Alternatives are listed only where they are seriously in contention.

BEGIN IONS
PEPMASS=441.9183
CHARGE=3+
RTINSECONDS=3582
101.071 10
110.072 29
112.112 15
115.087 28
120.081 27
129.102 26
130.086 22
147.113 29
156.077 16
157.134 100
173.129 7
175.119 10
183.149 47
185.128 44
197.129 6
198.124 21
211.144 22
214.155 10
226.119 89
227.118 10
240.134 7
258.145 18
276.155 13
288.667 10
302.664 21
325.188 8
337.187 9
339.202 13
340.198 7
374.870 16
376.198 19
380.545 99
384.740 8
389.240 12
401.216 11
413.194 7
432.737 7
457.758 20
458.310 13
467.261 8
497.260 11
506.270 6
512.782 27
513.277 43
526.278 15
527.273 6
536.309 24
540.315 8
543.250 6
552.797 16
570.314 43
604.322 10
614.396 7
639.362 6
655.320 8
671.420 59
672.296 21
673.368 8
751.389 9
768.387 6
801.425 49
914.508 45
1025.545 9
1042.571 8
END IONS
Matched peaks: 101.071 immonium Q, 110.072 immonium H, 120.081 immonium F, 129.102 y1-H2O, 130.086 y1-NH3, 147.113 y1, 157.134 a2, 185.128 b2, 198.124 internal-PQ-CO, 226.119 internal-PQ, 258.145 y2-H2O, 276.155 y2, 337.187 y5++, 339.202 internal-PQI, 380.545 y10+++, 389.240 y3, 401.216 y7++, 413.194 internal-GAHF, 457.758 y8++, 467.261 internal-PQIGA, 512.782 y9-H2O++, 513.277 y9-NH3++, 536.309 y4, 570.314 y10++, 604.322 internal-PQIGAH, 673.368 y5, 801.425 y7, 914.508 y8, 1025.545 y9-NH3, 1042.571 y9
Proposed peptide: LAPQIGAHFLEK
Estimated confidence: confident, 99%
PTMs: none | Monoisotopic mass: 1322.7347 Da | Precursor error: -1.2 ppm | Explained intensity: 65% | Bonds covered: 9 of 11 | From protein: Alanine dehydrogenase (ald, A0ABX6EI38) | Protein positions: 140-151 | Neutral mass: 1322.733 Da

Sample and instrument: The sample derives from Methylocystis hydrogenophila. Recorded for this sample: strain: SC2; material: cells. Digestion: trypsin. Data acquired on Q Exactive.